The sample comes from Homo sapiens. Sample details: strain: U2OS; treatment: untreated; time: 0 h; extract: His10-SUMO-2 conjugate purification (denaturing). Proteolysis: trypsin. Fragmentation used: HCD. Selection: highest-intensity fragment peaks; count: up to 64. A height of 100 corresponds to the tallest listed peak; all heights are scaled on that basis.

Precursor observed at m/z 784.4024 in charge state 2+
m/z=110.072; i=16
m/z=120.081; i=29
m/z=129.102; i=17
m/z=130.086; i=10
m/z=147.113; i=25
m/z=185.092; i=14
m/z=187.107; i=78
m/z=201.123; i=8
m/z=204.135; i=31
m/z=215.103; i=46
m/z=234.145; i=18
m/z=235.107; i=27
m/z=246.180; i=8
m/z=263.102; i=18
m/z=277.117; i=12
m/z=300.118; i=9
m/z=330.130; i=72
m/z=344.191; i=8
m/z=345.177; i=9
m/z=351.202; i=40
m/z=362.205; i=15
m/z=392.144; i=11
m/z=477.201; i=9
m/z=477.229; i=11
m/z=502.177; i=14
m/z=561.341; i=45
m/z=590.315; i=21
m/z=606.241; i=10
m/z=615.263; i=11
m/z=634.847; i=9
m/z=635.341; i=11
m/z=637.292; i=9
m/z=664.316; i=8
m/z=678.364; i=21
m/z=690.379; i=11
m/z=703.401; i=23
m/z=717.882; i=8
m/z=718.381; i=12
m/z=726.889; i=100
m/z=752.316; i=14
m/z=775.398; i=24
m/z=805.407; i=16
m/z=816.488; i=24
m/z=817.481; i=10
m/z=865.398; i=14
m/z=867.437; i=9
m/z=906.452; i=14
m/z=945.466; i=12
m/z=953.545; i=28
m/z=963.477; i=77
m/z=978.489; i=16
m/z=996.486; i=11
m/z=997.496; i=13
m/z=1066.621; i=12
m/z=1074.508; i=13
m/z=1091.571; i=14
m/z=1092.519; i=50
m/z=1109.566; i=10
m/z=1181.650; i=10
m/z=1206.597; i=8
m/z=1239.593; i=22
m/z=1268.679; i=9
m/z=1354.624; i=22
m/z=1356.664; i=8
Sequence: DPSSDLHLLLDQSK (prob. 99%)
Elemental formula: C67H110N18O25
Precursor error: +0.8 ppm
Backbone bonds with an ion: 13 of 13
Source protein: E3 SUMO-protein ligase ZNF451 (ZNF451, Q9Y4E5)
Precursor neutral mass: 1566.790 Da
Assigned peaks:
110.07: imm(H)
129.10: y1-H2O+
130.09: y1-NH3+
147.11: y1+
185.09: a2+
234.15: y2+
300.12: b3+
344.19: y3-H2O+
345.18: y3-NH3+
362.21: y3+
477.23: y4+
502.18: b5+
590.32: y5+
615.26: b6+
634.85: y11++
637.29: internal PSSDLH
678.36: y12++
703.40: y6+
717.88: y13-H2O++
718.38: y13-NH3++
726.89: y13++
752.32: b7+
775.40: prec-H2O++
816.49: y7+
865.40: b8+
953.55: y8+
978.49: b9+
1066.62: y9+
1091.57: b10+
1181.65: y10+
1206.60: b11+
1268.68: y11+